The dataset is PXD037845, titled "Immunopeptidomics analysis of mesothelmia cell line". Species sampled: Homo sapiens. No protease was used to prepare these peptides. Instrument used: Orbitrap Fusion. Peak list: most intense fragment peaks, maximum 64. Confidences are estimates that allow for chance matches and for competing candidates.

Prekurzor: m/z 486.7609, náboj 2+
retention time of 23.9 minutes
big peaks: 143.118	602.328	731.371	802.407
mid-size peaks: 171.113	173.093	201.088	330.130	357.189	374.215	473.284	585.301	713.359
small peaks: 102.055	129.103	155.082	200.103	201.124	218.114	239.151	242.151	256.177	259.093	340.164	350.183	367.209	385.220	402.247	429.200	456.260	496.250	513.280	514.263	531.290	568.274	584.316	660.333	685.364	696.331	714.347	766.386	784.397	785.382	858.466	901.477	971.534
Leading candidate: AVAEEVRQA
Estimated confidence: 99%
Other contenders: -
Mass error: +3.7 ppm | Matched intensity: 91% | Bonds covered: 7 of 8 | Organism: Homo sapiens | Residues the ladder does not order: Q8-A9
Fragment matches: 102.055 = imm E; 143.118 = a2; 171.113 = b2; 200.103 = y2-18; 201.088 = y2-17; 218.114 = y2; 242.151 = b3; 256.177 = int. VR; 259.093 = int. EE; 330.130 = int. AEE; 357.189 = y3-17; 367.209 = int. EVR-18; 374.215 = y3; 385.220 = int. EVR; 429.200 = int. VAEE; 456.260 = y4-17; 473.284 = y4; 513.280 = int. EVRQ; 514.263 = int. EEVR; 584.316 = y5-18; 585.301 = y5-17; 602.328 = y5; 713.359 = y6-18; 714.347 = y6-17; 731.371 = y6; 784.397 = y7-18; 785.382 = y7-17; 802.407 = y7; 901.477 = y8